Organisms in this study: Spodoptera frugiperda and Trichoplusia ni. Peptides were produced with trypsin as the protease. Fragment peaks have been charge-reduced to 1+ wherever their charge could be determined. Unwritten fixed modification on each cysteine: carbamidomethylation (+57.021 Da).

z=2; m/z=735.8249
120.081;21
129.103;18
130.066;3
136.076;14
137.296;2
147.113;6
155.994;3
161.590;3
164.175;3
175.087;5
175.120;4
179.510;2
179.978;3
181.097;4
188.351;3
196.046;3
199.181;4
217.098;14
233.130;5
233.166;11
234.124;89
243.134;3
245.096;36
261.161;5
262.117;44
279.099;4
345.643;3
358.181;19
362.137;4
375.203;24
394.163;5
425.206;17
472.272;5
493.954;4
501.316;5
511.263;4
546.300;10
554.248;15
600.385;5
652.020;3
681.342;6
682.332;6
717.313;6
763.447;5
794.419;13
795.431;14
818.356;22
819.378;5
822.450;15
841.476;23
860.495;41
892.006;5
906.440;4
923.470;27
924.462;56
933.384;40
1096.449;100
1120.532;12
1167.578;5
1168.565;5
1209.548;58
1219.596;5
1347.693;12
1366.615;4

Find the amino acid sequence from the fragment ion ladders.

Neutral precursor mass: 1469.635 Da, from m/z 735.8249 at charge 2+.

The y ladder begins at 19.018 (water plus a proton) and is read from the C-terminus:
y1 147.113: +128.095 = K
y3 425.206: +278.093 = tentatively D + Y, or F + M, or M + M(+15.99), order unknown
y4 554.248: +129.042 = E
y5 717.313: +163.065 = Y
y6 818.356: +101.043 = T
y7 933.384: +115.028 = D
y8 1096.449: +163.065 = Y
y9 1209.548: +113.099 = L/I
Subtracting the last y ion from MH+: 261.09 = tentatively C(+57.02) + T, or F + N, or M(+15.99) + N, order unknown

b series | from N-terminus | start H+ (1.007):
b2 262.117: +261.110 = tentatively F + N, order unknown
b3 375.203: +113.086 = L/I

The steps fix <261.110>LYDTYE<278.093>K, where a mass stands for residues that they leave open. L stands for leucine or isoleucine, which have the same mass.

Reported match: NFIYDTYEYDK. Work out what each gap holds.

- NF: calculated 261.111, observed 261.110
- YD: calculated 278.090, observed 278.093
Calculated mass 1469.635 Da; observed 1469.635 Da.

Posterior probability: 99%
Peak annotations: 147.113 is y1 +K | 425.206 is y3 +YD | 554.248 is y4 +E | 717.313 is y5 +Y | 818.356 is y6 +T | 933.384 is y7 +D | 1096.449 is y8 +Y | 1209.548 is y9 +I | 262.117 is b2 +NF | 375.203 is b3 +I | 129.103 is y1-H2O | 245.096 is b2-NH3 | 358.181 is b3-NH3 | 234.124 is a2 | 233.166 is internal FI-CO | 261.161 is internal FI | 279.099 is internal YD | 394.163 is internal TYE | 120.081 is Imm-F | 136.076 is Imm-Y